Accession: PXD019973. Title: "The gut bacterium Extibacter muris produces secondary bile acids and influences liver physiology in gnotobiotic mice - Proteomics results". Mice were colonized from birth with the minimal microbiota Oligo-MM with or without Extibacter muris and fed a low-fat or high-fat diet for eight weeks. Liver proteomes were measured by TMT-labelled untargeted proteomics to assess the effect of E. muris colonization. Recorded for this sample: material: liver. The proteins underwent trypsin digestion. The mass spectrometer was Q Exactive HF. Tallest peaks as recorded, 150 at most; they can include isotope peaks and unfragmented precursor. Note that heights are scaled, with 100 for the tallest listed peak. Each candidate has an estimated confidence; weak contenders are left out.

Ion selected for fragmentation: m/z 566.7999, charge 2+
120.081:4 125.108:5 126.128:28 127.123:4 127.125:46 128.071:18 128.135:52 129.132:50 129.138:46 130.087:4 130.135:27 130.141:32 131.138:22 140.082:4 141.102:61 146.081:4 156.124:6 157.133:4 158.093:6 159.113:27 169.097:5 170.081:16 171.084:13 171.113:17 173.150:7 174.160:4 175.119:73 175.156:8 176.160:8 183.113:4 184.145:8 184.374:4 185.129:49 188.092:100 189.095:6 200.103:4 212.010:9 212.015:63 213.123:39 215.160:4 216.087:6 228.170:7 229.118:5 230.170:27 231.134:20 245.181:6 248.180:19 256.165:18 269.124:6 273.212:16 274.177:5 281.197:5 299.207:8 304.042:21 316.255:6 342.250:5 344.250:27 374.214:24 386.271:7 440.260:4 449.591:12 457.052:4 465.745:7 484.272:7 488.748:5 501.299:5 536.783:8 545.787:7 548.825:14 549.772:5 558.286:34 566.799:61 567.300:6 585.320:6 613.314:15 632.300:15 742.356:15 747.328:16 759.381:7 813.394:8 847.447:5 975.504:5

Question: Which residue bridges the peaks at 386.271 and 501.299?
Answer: Delta = 115.028; match: aspartate (D) (residue mass 115.027).

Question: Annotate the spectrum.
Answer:
- 175.119: y1 +R
- 374.214: y3 +AQ
- 632.300: y5 +EE
- 747.328: y6 +D
- 386.271: b1 +[+229.1629]-R
- 501.299: b2 +D
- 759.381: b4 +EE
- 158.093: y1-17
- 484.272: b2-17
- 613.314: b3-17
- 742.356: b4-17
- 813.394: b5-17
- 558.286: precursor-17^2
- 566.799: precursor^2
- 230.170: cleaved tag
- 126.128: reporter
- 127.123: reporter
- 127.125: reporter
- 128.135: reporter
- 129.132: reporter
- 129.138: reporter
- 130.135: reporter
- 130.141: reporter
- 131.138: reporter
- 567.300: precursor^2 M+1

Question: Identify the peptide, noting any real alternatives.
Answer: [+229.1629]-RDEEAQR
Posterior probability: 85%